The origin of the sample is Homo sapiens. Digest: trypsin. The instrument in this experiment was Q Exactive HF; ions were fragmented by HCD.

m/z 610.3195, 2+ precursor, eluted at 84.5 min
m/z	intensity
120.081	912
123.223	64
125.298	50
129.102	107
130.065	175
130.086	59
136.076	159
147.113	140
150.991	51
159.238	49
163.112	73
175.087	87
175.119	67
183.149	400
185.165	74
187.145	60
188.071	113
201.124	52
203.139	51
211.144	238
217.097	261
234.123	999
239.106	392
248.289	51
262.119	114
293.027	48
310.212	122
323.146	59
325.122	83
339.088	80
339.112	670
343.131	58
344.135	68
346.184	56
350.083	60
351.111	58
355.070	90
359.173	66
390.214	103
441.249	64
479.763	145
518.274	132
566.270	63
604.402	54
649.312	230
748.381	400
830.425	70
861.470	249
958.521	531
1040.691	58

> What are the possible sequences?
NFPLVMQGWK
Probability correct: 99%

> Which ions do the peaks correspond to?
m/z 234.123: a_2
m/z 120.081: Imm-F
m/z 958.521: y_8
m/z 748.381: y_6
m/z 183.149: int(PL-CO)
m/z 861.470: y_7
m/z 211.144: int(PL)
m/z 649.312: y_5
m/z 479.763: y_8++
m/z 147.113: y_1
m/z 518.274: y_4
m/z 310.212: int(PLV)
m/z 262.119: b_2
m/z 129.102: y_1-H2O
m/z 390.214: y_3
m/z 830.425: b_7
m/z 359.173: b_3
m/z 130.086: y_1-NH3